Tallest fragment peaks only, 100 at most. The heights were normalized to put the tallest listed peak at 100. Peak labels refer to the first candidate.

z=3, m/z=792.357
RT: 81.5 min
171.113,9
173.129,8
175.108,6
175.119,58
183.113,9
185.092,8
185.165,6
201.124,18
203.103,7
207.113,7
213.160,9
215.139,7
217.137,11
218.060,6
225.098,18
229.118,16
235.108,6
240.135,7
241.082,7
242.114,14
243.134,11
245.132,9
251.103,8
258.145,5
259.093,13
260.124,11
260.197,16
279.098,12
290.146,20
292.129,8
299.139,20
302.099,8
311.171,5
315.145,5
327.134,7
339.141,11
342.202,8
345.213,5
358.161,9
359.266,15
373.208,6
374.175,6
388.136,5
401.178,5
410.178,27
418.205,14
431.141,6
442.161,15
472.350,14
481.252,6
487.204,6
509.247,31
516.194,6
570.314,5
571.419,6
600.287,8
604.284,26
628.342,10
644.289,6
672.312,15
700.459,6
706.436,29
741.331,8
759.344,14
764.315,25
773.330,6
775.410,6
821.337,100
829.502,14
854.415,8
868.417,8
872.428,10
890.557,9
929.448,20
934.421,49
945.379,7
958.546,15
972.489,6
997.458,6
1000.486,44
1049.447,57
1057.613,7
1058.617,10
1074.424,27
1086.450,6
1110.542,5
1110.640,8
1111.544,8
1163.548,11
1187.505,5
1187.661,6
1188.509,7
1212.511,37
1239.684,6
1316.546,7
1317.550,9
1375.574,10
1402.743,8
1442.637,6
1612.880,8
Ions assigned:
| m/z | ion |
|---|---|
| 175.119 | y1 +R |
| 290.146 | y2 +D |
| 418.205 | y3 +Q |
| 604.284 | y4 +W |
| 764.315 | y5 +C[Carbamidomethyl] |
| 821.337 | y6 +G |
| 934.421 | y7 +L |
| 1049.447 | y8 +D |
| 1212.511 | y9 +Y |
| 1375.574 | y10 +Y |
| 225.098 | b2 +SH |
| 339.141 | b3 +N |
| 410.178 | b4 +A |
| 509.247 | b5 +V |
| 672.312 | b6 +Y |
| 759.344 | b7 +S |
| 872.428 | b8 +L |
| 929.448 | b9 +G |
| 1000.486 | b10 +A |
| 1163.548 | b11 +Y |
| 401.178 | y3-17 |
| 741.331 | b7-18 |
| 854.415 | b8-18 |
| 481.252 | a5 |
| 972.489 | a10 |
| 171.113 | internal-AV |
| 173.129 | internal-SL-28 |
| 183.113 | internal-SL-18 |
| 201.124 | internal-SL |
| 207.113 | internal-AY-28 |
| 218.060 | internal-GC[Carbamidomethyl] |
| 229.118 | internal-DL |
| 235.108 | internal-AY |
| 240.135 | internal-SLG-18 |
| 251.103 | internal-YS |
| 258.145 | internal-SLG |
| 279.098 | internal-YD |
| 292.129 | internal-GAY |
| 299.139 | internal-YY-28 |
| 315.145 | internal-WQ |
| 327.134 | internal-YY |
| 442.161 | internal-YYD |
Sequence: SHNAVYSLGAYYDLGC[Carbamidomethyl]WQDR
Confidence in the match: 99%
Modifications: carbamidomethylation on C16 | Intensity explained: 61% | Bonds covered: 18 of 19 | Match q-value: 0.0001 | Stretches of unproven order: S1-H2

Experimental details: The protein sample was treated with trypsin for digestion. The spectra were recorded on Q Exactive.